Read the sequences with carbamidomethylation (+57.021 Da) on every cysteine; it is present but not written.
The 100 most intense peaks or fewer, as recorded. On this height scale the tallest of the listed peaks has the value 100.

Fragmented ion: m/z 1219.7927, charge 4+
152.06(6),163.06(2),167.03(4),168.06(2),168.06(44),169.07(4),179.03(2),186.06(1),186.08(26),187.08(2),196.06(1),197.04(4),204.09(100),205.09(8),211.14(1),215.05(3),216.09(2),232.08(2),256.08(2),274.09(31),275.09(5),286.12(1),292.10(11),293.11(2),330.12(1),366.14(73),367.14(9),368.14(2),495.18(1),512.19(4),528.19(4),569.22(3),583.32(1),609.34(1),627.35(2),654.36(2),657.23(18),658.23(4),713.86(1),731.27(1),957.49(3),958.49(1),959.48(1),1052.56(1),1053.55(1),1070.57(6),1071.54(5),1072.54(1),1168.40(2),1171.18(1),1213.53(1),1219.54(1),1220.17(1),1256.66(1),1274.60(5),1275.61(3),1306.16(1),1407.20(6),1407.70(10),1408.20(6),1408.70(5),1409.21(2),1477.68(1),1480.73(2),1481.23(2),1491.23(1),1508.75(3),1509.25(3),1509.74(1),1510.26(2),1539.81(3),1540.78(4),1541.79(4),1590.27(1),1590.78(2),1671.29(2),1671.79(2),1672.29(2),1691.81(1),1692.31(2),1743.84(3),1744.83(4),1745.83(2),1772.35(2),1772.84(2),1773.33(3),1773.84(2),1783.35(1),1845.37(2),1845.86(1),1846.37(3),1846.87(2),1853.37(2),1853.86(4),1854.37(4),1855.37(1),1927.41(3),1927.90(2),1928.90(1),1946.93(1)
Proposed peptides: unknown
Observed mass: 4875.142 Da

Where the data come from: Enzymatic digestion was performed using trypsin. Tandem mass spectra were obtained by HCD.